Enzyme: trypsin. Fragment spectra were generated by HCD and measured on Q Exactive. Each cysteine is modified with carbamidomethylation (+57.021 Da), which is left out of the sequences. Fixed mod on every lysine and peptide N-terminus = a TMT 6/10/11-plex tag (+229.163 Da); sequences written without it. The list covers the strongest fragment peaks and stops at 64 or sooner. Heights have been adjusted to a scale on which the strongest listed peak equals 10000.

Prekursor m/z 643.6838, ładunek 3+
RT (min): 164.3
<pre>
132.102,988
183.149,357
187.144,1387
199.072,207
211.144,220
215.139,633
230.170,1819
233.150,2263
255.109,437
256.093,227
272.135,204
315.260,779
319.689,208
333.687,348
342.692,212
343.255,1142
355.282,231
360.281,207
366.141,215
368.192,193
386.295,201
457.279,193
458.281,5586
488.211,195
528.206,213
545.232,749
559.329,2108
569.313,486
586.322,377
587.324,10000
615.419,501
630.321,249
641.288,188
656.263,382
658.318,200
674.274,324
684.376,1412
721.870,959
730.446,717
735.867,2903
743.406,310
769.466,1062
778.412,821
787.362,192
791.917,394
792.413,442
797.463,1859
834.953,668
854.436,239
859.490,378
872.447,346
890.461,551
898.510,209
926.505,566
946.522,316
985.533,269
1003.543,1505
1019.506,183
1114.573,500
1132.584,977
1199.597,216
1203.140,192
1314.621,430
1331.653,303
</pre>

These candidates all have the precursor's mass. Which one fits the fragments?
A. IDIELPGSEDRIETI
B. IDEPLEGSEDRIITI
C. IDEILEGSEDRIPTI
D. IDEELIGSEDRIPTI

Answer: B (IDEPLEGSEDRIITI). The number of matched b and y ions is 5 for A, 18 for B, 5 for C and 5 for D.

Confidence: 99%
Peaks accounted for:
b3 587.32
b2 458.28
b11++ 735.87
y2 233.15
a3 559.33
b5 797.46
tag ion 230.17
y9 1003.54
b4 684.38
b1 343.26
a5 769.47
y1 132.10
y10 1132.58
a1 315.26
y6 730.45
y2-H2O 215.14
b6 926.51
y5 615.42
y10-H2O 1114.57
b3-H2O 569.31
b12++ 792.41
b10 1314.62
y7 859.49
internal PL-CO 183.15
y8 946.52
y9-H2O 985.53
internal PL 211.14
b9 1199.60
a6 898.51
internal DR 272.14
internal SEDR 488.21